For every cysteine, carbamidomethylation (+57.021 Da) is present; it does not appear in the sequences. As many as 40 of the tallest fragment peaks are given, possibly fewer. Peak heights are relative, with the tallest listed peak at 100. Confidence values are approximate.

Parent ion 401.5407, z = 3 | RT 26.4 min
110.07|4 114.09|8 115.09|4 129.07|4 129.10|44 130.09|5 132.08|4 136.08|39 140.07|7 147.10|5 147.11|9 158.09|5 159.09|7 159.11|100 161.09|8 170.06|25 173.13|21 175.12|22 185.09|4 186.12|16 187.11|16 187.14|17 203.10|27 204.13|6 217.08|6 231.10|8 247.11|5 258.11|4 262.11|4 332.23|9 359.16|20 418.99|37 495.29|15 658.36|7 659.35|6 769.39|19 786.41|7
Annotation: y1 +K 147.11; y3 +GK 332.23; y4 +Y 495.29; y5 +Y 658.36; y6 +Q 786.41; b2 +SV 187.11; y1-H2O 129.10; y1-NH3 130.09; y6-NH3 769.39; a2 159.11; internal GK 186.12; internal TE-CO 203.10; internal TE 231.10; internal EQ 258.11; internal TEQ 359.16; Imm-Y 136.08
Interpretation: SVTEQYYGKK
Probability correct: 0.99
Close rivals: none
PTMs: none
Molecular formula: C54H83N13O18
Mass error: +2.0 ppm
Precursor neutral mass: 1201.600 Da

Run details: Species of origin: Solanum lycopersicum. The sample: strain: Micro-Tom; material: stamens from 10 mm floral buds. The peptides come from proteins digested with trypsin. Instrument: Q Exactive.